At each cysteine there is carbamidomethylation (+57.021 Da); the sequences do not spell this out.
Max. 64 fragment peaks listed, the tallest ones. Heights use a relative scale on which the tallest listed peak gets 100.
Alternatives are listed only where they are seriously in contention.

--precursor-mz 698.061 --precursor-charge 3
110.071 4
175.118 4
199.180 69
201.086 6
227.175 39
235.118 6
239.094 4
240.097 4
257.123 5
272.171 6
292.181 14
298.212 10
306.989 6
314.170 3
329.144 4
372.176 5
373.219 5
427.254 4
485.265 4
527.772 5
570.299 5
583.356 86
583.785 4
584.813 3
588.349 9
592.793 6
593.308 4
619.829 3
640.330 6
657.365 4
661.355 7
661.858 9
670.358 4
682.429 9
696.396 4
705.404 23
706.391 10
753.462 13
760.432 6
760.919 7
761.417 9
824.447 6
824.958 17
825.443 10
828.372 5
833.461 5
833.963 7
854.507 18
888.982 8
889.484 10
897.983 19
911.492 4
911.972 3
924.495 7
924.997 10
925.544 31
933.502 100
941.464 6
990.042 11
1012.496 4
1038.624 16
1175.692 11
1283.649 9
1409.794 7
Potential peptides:
* LLAEQQPHHLATAVPLTPR | almost certain, 99%
Chemical formula: C94H154N28O26; Matched intensity: 84%; Bonds covered: 15 of 18; Species: Homo sapiens
Fragment ions: 175.118 [y1]; 272.171 [y2]; 373.219 [y3]; 583.356 [y5]; 292.181 [y5 2+]; 682.429 [y6]; 753.462 [y7]; 854.507 [y8]; 925.544 [y9]; 1038.624 [y10]; 1175.692 [y11]; 588.349 [y11 2+]; 1409.794 [y13]; 705.404 [y13 2+]; 833.461 [y15 2+]; 897.983 [y16 2+]; 933.502 [y17 2+]; 990.042 [y18 2+]; 227.175 [b2]; 298.212 [b3]; 427.254 [b4]; 527.772 [b9 2+]; 619.829 [b11 2+]; 670.358 [b12 2+]; 696.396 [y13-H2O 2+]; 760.432 [y14-H2O 2+]; 760.919 [y14-NH3 2+]; 888.982 [y16-H2O 2+]; 924.495 [y17-H2O 2+]; 661.355 [b12-H2O 2+]; 199.180 [a2]; 201.086 [AE internal]; 235.118 [PH internal]; 257.123 [QQ internal]; 314.170 [LAE internal]; 329.144 [AEQ internal]; 372.176 [PHH internal]; 110.071 [immonium H]; 661.858 [b12-H2O 2+ isotope]; 761.417 [y14-NH3 2+ isotope]; 833.963 [y15 2+ isotope]; 889.484 [y16-H2O 2+ isotope]; 924.997 [y17-H2O 2+ isotope]

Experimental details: Sample from Homo sapiens. Acquired with HCD fragmentation.